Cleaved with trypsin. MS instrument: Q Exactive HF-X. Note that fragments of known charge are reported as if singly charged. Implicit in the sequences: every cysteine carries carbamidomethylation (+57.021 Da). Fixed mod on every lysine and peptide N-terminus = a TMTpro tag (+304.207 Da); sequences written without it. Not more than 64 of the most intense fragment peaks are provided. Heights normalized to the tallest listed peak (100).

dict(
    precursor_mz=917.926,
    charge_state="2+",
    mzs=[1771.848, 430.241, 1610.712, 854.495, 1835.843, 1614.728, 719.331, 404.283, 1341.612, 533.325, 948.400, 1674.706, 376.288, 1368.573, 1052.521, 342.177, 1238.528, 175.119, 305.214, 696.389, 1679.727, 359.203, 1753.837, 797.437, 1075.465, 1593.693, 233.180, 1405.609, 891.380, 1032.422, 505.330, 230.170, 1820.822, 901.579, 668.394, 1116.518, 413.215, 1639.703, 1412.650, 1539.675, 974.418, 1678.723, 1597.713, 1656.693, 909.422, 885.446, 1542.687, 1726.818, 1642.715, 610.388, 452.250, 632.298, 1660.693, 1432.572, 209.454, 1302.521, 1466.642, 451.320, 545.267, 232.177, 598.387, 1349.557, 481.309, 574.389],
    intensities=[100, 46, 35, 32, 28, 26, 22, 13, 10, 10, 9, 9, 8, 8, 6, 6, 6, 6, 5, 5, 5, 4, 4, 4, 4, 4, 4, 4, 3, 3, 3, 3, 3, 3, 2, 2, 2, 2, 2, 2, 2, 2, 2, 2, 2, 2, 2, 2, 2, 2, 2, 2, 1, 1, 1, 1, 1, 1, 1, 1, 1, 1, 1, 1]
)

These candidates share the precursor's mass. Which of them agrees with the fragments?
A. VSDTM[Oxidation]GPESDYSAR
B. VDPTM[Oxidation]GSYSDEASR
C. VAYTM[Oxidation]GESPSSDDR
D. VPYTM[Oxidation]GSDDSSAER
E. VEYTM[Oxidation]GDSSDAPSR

E, namely VEYTM[Oxidation]GDSSDAPSR.

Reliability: secure, 99%
Peak identities: 430.241: y4, 719.331: y7, 404.283: b1, 1341.612: b10-CH4SO, 533.325: b2, 376.288: a1, 1052.521: b7-CH4SO, 342.177: y3-NH3, 1238.528: y12-CH4SO, 175.119: y1, 305.214: cleaved tag, 696.389: b3, 359.203: y3, 797.437: b4, 1075.465: y11-CH4SO, 1405.609: b10, 891.380: y9, 505.330: a2, 668.394: a3, 1116.518: b7, 413.215: y4-NH3, 1412.650: b11-CH4SO, 974.418: y10-CH4SO, 1642.715: b13-H2O, 632.298: y6, 1302.521: y12, 545.267: y5